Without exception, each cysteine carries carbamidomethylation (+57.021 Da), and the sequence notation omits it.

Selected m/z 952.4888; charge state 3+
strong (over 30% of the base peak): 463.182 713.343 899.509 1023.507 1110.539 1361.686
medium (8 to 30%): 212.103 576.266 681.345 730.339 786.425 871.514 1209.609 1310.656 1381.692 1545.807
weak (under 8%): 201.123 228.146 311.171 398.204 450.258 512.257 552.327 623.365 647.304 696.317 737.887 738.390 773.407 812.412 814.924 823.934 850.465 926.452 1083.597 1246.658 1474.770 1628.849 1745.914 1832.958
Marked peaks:
713.343 y5
812.412 y6 +V
926.452 y7 +N
1023.507 y8 +P
512.257 y8(2+)
1110.539 y9 +S
1209.609 y10 +V
1310.656 y11 +T
1381.692 y12 +A
228.146 b2 +AR
552.327 b5 +PNI
623.365 b6 +A
786.425 b7 +Y
899.509 b8 +L
450.258 b8(2+)
1083.597 b10 +PS
1246.658 b11 +Y
1361.686 b12 +D
681.345 b12(2+)
1474.770 b13 +L
737.887 b13(2+)
1545.807 b14 +A
773.407 b14(2+)
823.934 b15(2+) +T
1745.914 b16 +V
1832.958 b17 +S
696.317 y5-NH3
1628.849 b15-H2O
814.924 b15-H2O(2+)
871.514 a8
201.123 internal TV
212.103 internal PN
311.171 internal PNV
398.204 internal VSPN
463.182 internal PSYD
576.266 internal PSYDL
647.304 internal PSYDLA
738.390 b13(2+)+i
Best match: ARPNIAYLPSYDLATVSPNVPMFYR 0.99
Mass error: -1.1 ppm
Bond coverage: 16 of 24
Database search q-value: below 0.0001
Measured neutral mass: 2854.445 Da
Residues the ladder does not order: A1-R2, P3-I5, P9-S10, P21-R25

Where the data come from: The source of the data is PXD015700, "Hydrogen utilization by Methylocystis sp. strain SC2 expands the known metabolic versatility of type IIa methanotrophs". Material from Methylocystis hydrogenophila was analysed. Protease for the digest: trypsin. MS/MS acquired on Q Exactive.